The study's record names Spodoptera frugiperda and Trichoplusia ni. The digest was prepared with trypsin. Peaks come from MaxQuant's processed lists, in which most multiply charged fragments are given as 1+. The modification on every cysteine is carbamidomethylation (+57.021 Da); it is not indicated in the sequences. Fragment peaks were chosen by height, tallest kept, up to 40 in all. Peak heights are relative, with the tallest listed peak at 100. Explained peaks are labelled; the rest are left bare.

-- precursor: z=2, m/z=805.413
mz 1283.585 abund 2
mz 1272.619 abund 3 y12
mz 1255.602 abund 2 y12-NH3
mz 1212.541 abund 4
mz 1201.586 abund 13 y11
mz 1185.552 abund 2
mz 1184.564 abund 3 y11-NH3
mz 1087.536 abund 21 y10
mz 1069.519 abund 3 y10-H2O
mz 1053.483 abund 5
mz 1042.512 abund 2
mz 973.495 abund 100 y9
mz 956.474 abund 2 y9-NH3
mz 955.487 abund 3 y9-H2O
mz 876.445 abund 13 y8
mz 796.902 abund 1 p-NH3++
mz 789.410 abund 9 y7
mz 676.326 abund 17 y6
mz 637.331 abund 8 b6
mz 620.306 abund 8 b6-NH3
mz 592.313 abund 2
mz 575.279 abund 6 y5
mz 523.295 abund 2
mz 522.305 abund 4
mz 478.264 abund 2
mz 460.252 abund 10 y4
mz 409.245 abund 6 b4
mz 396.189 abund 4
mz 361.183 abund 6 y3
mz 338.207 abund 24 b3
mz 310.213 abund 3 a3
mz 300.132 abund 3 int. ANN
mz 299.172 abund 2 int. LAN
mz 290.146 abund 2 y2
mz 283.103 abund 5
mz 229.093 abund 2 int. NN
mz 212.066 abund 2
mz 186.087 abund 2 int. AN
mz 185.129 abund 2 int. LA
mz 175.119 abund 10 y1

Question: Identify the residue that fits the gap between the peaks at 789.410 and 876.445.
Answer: Taking the difference yields 87.035, in agreement with serine (S), residue mass 87.032.

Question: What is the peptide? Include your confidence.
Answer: [-17.0265]-QLLANNPSLTDVADR (99%)

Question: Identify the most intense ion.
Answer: m/z: 973.495 | Ion: y9 | Description: the last 9 residues (PSLTDVADR), charge 1+